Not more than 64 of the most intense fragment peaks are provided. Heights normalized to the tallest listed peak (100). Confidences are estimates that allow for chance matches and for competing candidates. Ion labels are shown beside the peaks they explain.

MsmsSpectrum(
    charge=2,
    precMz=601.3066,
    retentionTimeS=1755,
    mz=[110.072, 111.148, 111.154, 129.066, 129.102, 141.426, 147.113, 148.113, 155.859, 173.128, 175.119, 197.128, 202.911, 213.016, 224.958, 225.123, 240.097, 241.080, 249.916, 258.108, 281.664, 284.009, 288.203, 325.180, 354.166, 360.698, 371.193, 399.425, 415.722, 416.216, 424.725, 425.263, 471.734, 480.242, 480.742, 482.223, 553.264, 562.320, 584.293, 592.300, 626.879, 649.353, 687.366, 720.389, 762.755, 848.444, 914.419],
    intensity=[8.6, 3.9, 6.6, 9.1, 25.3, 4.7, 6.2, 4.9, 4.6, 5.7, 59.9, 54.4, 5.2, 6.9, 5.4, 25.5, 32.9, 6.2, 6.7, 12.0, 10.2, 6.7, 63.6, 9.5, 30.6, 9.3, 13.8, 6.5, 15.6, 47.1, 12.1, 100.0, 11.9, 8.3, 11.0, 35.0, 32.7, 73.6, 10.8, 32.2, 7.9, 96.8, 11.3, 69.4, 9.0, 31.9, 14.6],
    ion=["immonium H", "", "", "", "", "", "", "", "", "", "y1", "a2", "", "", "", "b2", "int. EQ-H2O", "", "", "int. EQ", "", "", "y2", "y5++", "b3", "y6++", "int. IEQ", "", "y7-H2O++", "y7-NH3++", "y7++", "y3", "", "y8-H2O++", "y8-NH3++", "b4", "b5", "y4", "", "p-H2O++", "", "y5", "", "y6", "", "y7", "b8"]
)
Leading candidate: (pyro)-QIEQASHHLR
Match confidence: high, 99%
Modifications: cyclisation to pyroglutamate on the N-terminus
Calculated monoisotopic mass: 1200.6000 Da
Matched intensity: 84%
Cleavages seen: 8 of 9
Source protein: Cell adhesion molecule CEACAM21 (CEACAM21, Q3KPI0)
Position in protein: 130-139
Organism: Homo sapiens
Measured neutral mass: 1200.599 Da

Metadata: Organism(s): Homo sapiens. The data were collected using HCD fragmentation.